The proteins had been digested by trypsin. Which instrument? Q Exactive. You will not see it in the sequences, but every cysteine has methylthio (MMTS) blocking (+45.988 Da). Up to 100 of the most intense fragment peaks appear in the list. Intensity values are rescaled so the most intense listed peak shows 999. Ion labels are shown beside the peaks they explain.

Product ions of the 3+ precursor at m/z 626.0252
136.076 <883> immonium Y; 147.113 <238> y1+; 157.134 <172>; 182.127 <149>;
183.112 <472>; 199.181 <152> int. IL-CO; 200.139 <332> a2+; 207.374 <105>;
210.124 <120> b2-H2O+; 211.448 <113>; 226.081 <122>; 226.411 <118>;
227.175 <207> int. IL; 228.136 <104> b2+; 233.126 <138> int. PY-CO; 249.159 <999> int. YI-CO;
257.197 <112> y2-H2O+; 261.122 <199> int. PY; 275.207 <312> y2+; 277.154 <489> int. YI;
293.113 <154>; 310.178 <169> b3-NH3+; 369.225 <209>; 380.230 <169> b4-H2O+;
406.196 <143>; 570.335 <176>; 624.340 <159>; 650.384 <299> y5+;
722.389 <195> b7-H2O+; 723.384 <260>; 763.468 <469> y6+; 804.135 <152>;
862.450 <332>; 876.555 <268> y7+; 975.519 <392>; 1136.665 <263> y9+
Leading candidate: QVVALDNPYILLFDKK
Assignment confidence: probable
Runners-up: -
PTMs: none; Formula: C89H142N20O24; Calculated monoisotopic mass: 1875.0506 Da; Matched intensity: 65%; Cleavages seen: 7 of 15; Neutral mass: 1875.054 Da; Stretches of unproven order: Q1-V2, V3-N7, P8-Y9, L12-D14